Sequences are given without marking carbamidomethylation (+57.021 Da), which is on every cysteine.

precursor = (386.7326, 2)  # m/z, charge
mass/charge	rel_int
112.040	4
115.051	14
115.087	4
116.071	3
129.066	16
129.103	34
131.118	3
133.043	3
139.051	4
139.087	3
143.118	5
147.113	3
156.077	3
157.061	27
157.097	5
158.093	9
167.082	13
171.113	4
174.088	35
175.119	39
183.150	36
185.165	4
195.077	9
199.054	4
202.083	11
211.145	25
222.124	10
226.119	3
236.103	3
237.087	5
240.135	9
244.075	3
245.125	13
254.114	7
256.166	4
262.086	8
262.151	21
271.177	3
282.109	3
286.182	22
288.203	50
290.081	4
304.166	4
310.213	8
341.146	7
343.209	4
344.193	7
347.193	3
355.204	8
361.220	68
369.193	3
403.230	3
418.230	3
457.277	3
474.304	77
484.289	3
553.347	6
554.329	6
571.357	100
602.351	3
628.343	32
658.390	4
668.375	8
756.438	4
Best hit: VAALAAEK
Match confidence: probable, 90%
Modified residues: none; Precursor error: +2.1 ppm; Intensity explained: 6%; Bond coverage: 4 of 7; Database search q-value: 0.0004; Source protein: Periplakin (Ppl, Q9R269); Protein positions: 1036-1043; Organism: Mus musculus; Neutral mass: 771.451 Da; Order not shown by the fragments: V1-A2, A3-L4, A6-E7
Fragment assignments:
y1: 147.113
y3: 347.193
y4: 418.230
y6: 602.351
b2: 171.113
y1-H2O: 129.103
a2: 143.118
Apparently also in the isolation window: NSPLVSR (2+), giving y1 175.119, b2 202.083, y2 262.151, y3 361.220, y4 474.304, y5 571.357, y6 658.390

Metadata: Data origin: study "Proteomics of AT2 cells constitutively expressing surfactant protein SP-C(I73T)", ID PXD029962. The sample derives from Mus musculus. The sample: strain: C57BL/6J; material: isolated lung alveolar type 2 cells; genotype: Sftpc I73T knock-in (I73T/CreERT). The peptides come from proteins digested with trypsin. Instrument: Q Exactive HF; fragmentation: HCD.